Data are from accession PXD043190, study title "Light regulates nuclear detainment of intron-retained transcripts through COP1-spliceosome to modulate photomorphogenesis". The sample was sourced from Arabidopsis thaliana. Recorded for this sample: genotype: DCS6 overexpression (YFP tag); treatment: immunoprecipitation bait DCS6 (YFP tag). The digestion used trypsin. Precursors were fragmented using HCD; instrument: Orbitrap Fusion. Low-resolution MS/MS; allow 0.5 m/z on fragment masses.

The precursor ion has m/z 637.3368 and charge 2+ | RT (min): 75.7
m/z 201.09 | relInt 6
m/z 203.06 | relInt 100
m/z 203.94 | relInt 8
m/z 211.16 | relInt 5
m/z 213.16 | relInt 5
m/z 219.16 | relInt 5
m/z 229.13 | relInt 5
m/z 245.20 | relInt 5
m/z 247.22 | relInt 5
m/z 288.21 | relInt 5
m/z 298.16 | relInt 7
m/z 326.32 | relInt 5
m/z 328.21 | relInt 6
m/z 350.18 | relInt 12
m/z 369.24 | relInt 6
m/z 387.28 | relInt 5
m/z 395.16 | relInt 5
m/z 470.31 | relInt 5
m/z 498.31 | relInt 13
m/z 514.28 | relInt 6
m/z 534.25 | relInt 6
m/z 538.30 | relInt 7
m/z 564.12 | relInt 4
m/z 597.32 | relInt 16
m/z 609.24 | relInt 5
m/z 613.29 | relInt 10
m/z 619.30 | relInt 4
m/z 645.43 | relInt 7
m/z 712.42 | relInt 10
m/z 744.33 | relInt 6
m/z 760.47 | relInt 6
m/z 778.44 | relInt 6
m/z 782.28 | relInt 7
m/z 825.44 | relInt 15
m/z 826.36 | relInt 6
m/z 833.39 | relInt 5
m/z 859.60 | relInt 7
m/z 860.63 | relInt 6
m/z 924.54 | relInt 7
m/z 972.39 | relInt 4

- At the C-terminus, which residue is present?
  S, serine.

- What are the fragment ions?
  {"y2": 203.06, "a6": 597.32, "b8": 825.44, "y3": 350.18, "b5": 538.30, "b9": 924.54, "b3": 328.21, "b8 13C": 826.36, "b2": 213.16}

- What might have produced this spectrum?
  LVDPLSAEVFPS (near certain, 99%)

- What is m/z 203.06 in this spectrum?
  The ion observed at m/z 203.06 is y2. It represents the last 2 residues (PS), charge 1+.

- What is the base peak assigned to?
  m/z 203.06, ion y2, the last 2 residues (PS), charge 1+.

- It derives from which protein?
  Mediator of RNA polymerase II transcription subunit 13 (MED13, F4I096), residues 970 to 981 (other genes whose proteins hold it: 4).

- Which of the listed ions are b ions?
  b2, b3, b5, b8 and b9.